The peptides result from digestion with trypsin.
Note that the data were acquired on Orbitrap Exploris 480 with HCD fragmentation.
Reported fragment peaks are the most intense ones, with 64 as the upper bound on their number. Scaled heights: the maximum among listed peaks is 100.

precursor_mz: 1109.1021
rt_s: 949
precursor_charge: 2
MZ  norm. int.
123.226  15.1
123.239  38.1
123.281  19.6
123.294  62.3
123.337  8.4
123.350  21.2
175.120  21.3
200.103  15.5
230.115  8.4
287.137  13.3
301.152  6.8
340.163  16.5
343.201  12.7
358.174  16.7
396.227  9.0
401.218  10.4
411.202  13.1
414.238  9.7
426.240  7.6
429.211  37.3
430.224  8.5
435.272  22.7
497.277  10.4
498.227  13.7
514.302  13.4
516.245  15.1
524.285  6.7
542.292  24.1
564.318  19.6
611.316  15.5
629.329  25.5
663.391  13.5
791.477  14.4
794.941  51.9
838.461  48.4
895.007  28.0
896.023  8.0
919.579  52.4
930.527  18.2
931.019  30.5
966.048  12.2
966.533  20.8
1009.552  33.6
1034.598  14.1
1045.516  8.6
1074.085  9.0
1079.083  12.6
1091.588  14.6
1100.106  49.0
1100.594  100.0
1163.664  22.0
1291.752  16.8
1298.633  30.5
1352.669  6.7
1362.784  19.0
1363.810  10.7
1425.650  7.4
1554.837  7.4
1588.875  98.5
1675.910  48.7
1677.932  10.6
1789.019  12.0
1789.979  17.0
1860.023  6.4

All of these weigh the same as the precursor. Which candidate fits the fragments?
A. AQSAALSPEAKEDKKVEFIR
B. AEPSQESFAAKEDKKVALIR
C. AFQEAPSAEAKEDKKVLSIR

The answer is A, AQSAALSPEAKEDKKVEFIR. b and y ions with a match: 28 for A, 1 for B and 1 for C.

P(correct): 99%
Annotated peaks:
175.120	y1+
200.103	b2+
230.115	internal SAA
287.137	b3+
340.163	b4-H2O+
343.201	internal SAAL
358.174	b4+
401.218	a5+
411.202	b5-H2O+
426.240	internal PEAK
429.211	b5+
435.272	y3+
514.302	a6+
524.285	b6-H2O+
542.292	b6+
564.318	y4+
611.316	b7-H2O+
629.329	b7+
663.391	y5+
791.477	y6+
794.941	y13++
838.461	y14++
895.007	y15++
919.579	y7+
930.527	y16++
966.048	y17++
1009.552	y18++
1034.598	y8+
1100.106	prec-H2O++
1100.594	prec-NH3++
1163.664	y9+
1291.752	y10+
1298.633	b13+
1362.784	y11+
1554.837	b15+
1588.875	y13+
1675.910	y14+
1789.019	y15+
1860.023	y16+